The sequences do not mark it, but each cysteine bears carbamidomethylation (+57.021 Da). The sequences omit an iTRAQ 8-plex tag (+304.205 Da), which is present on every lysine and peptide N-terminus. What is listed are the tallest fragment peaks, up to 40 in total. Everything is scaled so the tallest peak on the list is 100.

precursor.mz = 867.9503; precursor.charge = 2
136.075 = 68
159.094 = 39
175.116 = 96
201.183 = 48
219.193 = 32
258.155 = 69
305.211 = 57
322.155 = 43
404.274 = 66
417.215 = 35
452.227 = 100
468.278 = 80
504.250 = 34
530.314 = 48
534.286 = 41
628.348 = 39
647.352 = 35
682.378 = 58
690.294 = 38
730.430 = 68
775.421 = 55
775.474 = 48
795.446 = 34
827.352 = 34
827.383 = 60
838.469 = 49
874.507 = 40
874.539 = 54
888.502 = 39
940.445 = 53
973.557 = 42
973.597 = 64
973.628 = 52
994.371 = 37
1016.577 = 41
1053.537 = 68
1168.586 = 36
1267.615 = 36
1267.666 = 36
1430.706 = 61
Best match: YVDILPYDYNR (prob. 99%)
Modifications: only the fixed ones | Error: -4.1 ppm | Bonds covered: 7 of 10 | Protein match: protein-tyrosine-phosphatase (PTPRC, A0ABI7W5B3)
Peak labels:
m/z 136.08: immonium Y
m/z 175.12: y1
m/z 305.21: whole tag
m/z 452.23: y3
m/z 468.28: b1
m/z 682.38: b3
m/z 795.45: b4
m/z 827.38: y6
m/z 940.45: y7
m/z 1053.54: y8
m/z 1168.59: y9
m/z 1267.62: y10

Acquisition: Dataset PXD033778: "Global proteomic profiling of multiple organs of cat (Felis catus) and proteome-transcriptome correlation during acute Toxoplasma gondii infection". Sample: Felis catus. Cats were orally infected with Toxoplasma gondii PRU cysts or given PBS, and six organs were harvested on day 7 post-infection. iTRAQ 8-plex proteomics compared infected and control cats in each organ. Sample details: time: 7 days post-infection. Proteins were subjected to digestion with trypsin. The instrument was TripleTOF 5600.